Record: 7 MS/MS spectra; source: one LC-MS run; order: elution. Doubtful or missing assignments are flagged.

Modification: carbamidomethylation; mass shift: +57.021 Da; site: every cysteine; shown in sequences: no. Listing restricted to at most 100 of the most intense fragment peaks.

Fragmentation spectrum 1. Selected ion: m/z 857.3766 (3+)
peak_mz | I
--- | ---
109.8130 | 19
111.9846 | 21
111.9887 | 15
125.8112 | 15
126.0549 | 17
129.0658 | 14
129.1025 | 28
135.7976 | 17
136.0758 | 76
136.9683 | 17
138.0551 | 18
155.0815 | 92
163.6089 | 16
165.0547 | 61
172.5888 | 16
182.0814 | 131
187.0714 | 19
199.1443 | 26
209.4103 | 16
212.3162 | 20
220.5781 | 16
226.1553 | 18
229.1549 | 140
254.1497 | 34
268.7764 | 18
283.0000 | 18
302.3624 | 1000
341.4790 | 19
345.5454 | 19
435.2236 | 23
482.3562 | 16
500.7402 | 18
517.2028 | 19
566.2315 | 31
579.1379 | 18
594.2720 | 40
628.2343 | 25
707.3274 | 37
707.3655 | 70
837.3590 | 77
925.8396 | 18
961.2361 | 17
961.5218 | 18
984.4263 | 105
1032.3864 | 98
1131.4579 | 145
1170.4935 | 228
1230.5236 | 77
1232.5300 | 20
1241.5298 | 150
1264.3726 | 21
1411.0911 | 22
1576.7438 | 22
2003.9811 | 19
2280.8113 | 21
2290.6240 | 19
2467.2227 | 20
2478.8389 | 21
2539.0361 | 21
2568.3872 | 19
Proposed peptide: unidentified
Observed mass: 2569.108 Da

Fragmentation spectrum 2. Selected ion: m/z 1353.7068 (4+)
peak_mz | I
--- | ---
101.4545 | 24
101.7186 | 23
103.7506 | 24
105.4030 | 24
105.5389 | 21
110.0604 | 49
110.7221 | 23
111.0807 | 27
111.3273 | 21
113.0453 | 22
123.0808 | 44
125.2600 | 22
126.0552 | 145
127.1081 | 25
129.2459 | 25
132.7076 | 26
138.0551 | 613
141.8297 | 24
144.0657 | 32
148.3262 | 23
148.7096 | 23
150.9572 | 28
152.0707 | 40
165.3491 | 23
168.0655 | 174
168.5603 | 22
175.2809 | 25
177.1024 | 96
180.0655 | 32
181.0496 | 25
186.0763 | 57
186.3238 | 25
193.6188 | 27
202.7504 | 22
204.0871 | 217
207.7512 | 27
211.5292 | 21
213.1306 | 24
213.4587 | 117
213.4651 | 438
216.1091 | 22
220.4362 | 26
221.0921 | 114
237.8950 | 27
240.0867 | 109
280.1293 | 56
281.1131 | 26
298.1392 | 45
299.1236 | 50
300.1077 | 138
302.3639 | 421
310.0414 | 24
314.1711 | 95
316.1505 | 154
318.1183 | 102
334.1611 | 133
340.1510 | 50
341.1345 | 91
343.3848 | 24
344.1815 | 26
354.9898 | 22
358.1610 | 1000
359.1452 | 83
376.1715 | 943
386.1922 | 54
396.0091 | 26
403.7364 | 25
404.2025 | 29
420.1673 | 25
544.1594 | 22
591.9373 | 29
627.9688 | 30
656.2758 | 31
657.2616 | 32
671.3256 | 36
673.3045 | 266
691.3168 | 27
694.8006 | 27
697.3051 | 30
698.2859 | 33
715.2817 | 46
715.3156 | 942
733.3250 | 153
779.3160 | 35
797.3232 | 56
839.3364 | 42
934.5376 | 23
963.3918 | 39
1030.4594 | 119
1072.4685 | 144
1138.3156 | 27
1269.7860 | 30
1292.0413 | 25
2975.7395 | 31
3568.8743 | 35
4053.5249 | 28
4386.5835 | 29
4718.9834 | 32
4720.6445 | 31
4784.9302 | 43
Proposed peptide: none found
Observed mass: 5410.798 Da

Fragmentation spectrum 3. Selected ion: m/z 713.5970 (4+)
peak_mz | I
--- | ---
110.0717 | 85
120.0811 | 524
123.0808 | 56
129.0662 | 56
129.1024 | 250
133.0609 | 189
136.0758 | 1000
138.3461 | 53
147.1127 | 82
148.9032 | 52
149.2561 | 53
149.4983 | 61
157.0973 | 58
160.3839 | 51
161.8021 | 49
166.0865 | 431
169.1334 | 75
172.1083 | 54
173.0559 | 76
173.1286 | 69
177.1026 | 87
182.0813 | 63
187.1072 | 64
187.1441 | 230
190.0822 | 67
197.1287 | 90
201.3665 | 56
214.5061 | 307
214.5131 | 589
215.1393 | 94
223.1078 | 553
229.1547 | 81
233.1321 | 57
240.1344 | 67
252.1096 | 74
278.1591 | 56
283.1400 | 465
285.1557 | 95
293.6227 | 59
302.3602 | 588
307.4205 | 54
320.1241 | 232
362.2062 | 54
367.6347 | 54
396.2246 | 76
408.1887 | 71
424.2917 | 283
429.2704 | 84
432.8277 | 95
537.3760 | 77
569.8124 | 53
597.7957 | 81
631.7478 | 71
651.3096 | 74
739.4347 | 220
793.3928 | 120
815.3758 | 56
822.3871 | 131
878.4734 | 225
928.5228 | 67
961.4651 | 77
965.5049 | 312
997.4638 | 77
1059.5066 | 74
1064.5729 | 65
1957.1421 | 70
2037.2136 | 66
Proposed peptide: unassigned
Observed mass: 2850.359 Da

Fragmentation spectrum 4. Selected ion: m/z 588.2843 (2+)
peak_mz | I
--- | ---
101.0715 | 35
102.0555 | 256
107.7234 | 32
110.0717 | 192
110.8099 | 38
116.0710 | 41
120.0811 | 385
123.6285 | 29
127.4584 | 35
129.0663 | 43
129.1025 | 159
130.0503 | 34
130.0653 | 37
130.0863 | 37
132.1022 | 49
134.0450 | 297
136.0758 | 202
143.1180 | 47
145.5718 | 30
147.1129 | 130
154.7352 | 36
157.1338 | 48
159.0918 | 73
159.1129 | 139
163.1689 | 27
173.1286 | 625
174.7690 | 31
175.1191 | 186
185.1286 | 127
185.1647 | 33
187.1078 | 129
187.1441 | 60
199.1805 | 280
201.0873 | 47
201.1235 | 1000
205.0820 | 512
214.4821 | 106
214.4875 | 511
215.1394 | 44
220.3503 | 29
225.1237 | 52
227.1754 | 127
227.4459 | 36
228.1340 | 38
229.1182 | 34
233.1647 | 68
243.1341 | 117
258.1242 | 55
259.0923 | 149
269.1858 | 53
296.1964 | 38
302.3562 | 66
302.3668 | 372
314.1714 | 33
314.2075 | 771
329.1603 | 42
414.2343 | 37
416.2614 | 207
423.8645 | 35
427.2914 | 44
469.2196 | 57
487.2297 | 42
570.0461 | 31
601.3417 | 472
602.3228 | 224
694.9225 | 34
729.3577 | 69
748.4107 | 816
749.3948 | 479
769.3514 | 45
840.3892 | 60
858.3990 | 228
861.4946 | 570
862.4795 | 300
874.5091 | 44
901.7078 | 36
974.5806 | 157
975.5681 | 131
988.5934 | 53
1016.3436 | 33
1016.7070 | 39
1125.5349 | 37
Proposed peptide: WAASALEEIAD, high, 90%
Modified residues: none
Bonds covered: 7 of 10
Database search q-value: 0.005
Species: Legionella pneumophila
Observed mass: 1174.554 Da
Order not shown by the fragments: W1-A2, S4-A5, L6-E7
Annotated peaks:
y1: 134.0450
y2: 205.0820
b2: 258.1242
b3: 329.1603
b5: 487.2297
b7: 729.3577
b8: 858.3990
b5-18: 469.2196
b8-18: 840.3892
immonium E: 102.0555
immonium W: 159.0918

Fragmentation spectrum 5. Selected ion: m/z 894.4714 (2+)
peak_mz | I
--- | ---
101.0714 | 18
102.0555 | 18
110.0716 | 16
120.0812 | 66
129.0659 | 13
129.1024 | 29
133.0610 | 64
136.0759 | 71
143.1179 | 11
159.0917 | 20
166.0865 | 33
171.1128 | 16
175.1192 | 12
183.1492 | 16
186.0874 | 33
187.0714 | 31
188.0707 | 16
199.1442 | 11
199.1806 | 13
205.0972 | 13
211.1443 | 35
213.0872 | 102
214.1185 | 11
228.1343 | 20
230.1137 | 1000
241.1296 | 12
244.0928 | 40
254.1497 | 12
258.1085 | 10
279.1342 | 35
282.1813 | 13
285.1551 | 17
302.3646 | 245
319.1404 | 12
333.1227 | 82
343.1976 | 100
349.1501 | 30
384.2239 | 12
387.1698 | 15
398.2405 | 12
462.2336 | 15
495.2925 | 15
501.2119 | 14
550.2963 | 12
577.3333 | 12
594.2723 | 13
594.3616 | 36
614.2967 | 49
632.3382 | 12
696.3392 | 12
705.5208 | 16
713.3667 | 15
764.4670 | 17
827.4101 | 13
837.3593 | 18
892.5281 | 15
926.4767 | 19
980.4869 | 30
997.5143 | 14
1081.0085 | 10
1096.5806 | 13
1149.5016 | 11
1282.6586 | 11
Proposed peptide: no peptide assigned
Observed mass: 1786.928 Da

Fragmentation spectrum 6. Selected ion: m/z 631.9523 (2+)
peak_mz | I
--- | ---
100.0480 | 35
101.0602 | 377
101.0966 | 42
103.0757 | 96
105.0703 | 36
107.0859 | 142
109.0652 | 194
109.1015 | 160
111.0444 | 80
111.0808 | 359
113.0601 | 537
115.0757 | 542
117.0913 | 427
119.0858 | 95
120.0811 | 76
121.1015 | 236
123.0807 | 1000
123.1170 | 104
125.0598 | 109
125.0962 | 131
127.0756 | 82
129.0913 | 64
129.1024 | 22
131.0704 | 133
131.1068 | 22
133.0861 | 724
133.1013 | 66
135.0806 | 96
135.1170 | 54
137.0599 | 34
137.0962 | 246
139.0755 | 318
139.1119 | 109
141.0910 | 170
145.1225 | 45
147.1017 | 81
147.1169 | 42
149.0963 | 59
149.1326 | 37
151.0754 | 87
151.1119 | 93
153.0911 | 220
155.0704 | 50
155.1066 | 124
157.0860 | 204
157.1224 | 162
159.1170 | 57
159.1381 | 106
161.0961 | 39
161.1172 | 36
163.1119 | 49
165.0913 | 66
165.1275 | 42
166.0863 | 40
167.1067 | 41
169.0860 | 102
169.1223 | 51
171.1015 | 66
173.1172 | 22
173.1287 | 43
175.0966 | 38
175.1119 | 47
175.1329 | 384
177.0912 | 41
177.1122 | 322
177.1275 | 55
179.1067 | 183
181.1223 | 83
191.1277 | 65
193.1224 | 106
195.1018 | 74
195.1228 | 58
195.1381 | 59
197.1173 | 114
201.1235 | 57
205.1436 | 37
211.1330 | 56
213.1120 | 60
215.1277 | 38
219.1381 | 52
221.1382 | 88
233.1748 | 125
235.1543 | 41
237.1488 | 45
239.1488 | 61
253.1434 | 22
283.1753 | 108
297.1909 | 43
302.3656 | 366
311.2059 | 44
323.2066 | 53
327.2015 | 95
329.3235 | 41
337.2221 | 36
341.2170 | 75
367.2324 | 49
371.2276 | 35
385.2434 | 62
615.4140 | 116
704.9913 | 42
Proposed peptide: unassigned
Observed mass: 1261.890 Da

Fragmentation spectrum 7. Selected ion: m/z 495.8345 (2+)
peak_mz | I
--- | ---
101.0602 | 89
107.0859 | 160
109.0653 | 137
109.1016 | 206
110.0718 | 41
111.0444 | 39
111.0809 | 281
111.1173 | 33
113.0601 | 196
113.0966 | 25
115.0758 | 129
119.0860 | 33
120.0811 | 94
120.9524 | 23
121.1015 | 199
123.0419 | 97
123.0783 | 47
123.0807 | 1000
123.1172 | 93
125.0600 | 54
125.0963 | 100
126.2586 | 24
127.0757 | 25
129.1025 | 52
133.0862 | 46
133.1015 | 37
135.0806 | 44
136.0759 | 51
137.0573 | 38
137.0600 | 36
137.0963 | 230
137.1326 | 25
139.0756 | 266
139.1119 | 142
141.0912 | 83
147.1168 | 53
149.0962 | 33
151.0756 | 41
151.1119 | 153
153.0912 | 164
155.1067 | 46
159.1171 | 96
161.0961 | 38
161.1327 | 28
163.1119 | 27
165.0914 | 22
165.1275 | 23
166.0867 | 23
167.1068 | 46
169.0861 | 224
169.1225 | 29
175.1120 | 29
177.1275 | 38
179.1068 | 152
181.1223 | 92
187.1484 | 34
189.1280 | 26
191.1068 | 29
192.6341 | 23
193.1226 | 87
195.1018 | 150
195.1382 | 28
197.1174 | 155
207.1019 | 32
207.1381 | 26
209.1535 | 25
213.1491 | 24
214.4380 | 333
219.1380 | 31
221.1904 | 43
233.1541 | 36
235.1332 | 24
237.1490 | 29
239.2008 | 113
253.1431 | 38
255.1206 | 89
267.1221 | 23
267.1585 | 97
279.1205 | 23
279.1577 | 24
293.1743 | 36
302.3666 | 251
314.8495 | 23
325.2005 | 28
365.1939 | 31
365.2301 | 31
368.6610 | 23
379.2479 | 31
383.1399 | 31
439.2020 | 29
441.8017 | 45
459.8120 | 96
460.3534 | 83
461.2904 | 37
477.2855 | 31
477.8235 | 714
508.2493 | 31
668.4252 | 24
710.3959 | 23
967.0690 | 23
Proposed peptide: no peptide assigned
Observed mass: 989.654 Da

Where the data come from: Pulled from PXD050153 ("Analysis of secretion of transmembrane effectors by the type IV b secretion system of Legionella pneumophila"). This sample is of Legionella pneumophila origin. Enzymatic digestion was performed using trypsin. MS2 spectra: HCD, acquired on Q Exactive.